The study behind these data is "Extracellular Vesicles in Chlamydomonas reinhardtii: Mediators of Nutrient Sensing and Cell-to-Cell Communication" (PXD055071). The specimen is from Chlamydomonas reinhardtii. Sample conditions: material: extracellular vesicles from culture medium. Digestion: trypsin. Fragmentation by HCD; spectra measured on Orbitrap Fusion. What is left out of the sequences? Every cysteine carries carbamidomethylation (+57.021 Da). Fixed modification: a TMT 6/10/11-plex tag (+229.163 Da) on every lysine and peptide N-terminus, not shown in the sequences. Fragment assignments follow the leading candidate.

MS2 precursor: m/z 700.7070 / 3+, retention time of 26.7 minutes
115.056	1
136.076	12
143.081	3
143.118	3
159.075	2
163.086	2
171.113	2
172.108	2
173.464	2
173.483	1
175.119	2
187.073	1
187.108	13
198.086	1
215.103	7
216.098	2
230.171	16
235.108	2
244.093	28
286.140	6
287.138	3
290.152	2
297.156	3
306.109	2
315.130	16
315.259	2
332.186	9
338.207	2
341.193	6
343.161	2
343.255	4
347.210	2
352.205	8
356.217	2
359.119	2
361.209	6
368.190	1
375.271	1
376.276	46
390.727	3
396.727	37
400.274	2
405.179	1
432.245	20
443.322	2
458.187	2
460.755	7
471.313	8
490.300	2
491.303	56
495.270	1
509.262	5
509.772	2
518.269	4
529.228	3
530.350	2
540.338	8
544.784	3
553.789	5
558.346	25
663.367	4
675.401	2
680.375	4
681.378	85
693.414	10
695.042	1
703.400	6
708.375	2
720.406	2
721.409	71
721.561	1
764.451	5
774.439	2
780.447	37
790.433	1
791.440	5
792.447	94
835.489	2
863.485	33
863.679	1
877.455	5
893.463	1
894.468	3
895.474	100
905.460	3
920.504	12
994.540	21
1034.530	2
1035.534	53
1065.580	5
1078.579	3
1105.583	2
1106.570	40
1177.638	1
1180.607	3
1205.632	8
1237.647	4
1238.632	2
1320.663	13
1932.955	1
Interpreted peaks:
136.076 → imm(Y)
143.081 → int AA
143.118 → int AV-CO
159.075 → int AS
171.113 → int AV
187.073 → int DA
187.108 → int VD-CO
198.086 → int GAS-H2O
215.103 → int VD
216.098 → int GAS
230.171 → whole tag
235.108 → int YA
244.093 → int AGD
286.140 → int DAV
290.152 → int VW(+3.99)
306.109 → int W(+3.99)D
315.130 → int AAGD
315.259 → a1
332.186 → y3-H2O++
341.193 → y3++
343.161 → int GDAV
343.255 → b1
376.276 → y1
390.727 → y4++
400.274 → b2
405.179 → int DVW(+3.99)
443.322 → a3
471.313 → b3
491.303 → y2
530.350 → a4
540.338 → b4-H2O
558.346 → b4
663.367 → y3-H2O
681.378 → y3
693.414 → a5
703.400 → b5-H2O
721.409 → b5
764.451 → a6
774.439 → b6-H2O
780.447 → y4
792.447 → b6
835.489 → a7
863.485 → b7
877.455 → y5-H2O
895.474 → y5
920.504 → b8
994.540 → y6
1035.534 → b9
1065.580 → y7
1078.579 → a10
1106.570 → b10
1177.638 → a11
1180.607 → y8
1205.632 → b11
1320.663 → b12
Proposed peptide: LGASYAAGDAVDVW(+3.99)DK
Chance of being right: 0.90
Modified residues: oxidation to kynurenine on W14
Formula: C88[13C]8H148N20[15N]2O30
Calculated monoisotopic mass: 2099.0941 Da
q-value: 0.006
Order not shown by the fragments: none